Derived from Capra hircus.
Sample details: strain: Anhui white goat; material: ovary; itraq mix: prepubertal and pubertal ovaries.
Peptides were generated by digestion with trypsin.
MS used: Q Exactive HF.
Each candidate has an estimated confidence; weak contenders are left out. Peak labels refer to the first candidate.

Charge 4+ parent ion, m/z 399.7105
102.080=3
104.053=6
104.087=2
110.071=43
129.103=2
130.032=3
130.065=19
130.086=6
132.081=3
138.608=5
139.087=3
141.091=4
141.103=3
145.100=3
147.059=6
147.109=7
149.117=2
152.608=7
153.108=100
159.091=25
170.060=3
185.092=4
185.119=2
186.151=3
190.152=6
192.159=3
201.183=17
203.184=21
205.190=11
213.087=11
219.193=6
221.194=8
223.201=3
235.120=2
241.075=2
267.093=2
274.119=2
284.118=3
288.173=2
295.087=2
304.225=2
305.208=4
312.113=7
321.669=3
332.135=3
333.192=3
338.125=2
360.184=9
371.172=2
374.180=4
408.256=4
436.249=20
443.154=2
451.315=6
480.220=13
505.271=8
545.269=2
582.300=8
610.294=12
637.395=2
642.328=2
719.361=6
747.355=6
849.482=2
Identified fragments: y1 (451.32) | y2 (637.40) | y4 (849.48) | b1 (436.25) | b2 (610.29) | b3 (747.36) | b3++ (374.18) | b5++ (480.22) | a1 (408.26) | a2 (582.30) | a3 (719.36) | imm. M (104.05) | imm. H (110.07) | imm. W (159.09)
Candidates, best first:
1) [iTRAQ8plex]-MC[Propionamide]HPDWK[iTRAQ8plex] (toss-up)
Neutral mass: 1594.813 Da